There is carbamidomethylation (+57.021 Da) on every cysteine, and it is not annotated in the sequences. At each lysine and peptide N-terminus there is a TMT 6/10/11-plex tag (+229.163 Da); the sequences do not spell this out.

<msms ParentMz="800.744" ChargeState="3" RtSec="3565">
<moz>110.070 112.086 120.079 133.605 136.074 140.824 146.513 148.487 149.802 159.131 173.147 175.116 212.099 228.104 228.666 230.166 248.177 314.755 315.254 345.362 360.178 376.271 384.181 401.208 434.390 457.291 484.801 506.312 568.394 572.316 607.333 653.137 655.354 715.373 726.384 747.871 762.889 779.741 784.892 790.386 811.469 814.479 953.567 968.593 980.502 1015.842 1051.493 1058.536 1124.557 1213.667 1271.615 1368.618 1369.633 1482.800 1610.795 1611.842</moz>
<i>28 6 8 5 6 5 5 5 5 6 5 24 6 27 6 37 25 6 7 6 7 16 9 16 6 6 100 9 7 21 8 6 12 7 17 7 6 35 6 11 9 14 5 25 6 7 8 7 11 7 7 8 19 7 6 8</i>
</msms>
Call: LGGDM[Oxidation]APSVDEDPLKPER (90%)
PTMs: oxidation on M5 | Molecular formula: C97[13C]8H172N24[15N]2O35S | Calculated monoisotopic mass: 2399.2408 Da | Share of listed intensity explained: 44% | Protein's organism: Mus musculus | Observed mass: 2399.210 Da
Fragment matches:
112.086 → imm R-NH3
175.116 → y1
230.166 → tag ion
315.254 → a1
384.181 → y3-NH3
401.208 → y3
457.291 → b3
484.801 → y6^2
568.394 → int PLK
572.316 → b4
655.354 → b5-CH4SO
726.384 → b6-CH4SO
790.386 → b6
968.593 → y6
1124.557 → b10-CH4SO

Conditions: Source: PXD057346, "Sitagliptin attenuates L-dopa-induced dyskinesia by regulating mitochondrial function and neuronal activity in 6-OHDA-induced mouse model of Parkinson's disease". Organism(s): Mus musculus. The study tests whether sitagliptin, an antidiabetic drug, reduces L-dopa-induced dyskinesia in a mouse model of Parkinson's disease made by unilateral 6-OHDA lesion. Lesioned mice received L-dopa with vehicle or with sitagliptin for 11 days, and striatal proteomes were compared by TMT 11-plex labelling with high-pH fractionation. Sample conditions: run type: fraction series; material: striatum; mixed conditions: vehicle + L-dopa and sitagliptin + L-dopa; fraction: fraction 05. The protease here was trypsin. Recorded with HCD fragmentation (instrument: Orbitrap Exploris 240).